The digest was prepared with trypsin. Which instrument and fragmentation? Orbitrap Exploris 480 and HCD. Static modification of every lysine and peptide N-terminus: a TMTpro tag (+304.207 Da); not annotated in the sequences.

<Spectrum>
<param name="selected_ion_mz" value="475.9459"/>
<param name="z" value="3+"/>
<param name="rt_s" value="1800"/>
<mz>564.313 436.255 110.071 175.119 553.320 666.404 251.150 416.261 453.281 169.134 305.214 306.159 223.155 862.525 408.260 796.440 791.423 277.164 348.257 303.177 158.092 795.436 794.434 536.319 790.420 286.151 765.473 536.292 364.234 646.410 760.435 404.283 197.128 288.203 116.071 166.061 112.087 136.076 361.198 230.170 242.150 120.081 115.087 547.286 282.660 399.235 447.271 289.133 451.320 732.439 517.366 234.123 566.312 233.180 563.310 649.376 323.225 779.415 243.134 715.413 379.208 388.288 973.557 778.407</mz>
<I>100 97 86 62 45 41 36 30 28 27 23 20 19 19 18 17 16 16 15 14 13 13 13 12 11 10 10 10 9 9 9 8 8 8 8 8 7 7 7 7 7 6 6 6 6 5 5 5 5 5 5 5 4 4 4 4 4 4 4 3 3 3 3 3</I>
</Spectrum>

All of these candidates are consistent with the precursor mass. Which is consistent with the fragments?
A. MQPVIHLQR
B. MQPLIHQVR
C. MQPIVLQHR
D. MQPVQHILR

A

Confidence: 99%
Marked peaks:
564.313  b2
436.255  b1
110.071  immonium H
175.119  y1
553.320  y4
666.404  y5
251.150  IH internal
416.261  y3
169.134  PV-28 internal
305.214  intact tag
223.155  IH-28 internal
862.525  y7
408.260  a1
277.164  y4^2+
303.177  y2
158.092  y1-17
536.319  a2
286.151  y2-17
765.473  y6
536.292  y4-17
364.234  IHL internal
760.435  b4
197.128  PV internal
112.087  immonium R-17
242.150  LQ internal
547.286  b2-17
399.235  y3-17
447.271  PVIH internal
732.439  a4
649.376  y5-17
379.208  HLQ internal
973.557  y8-17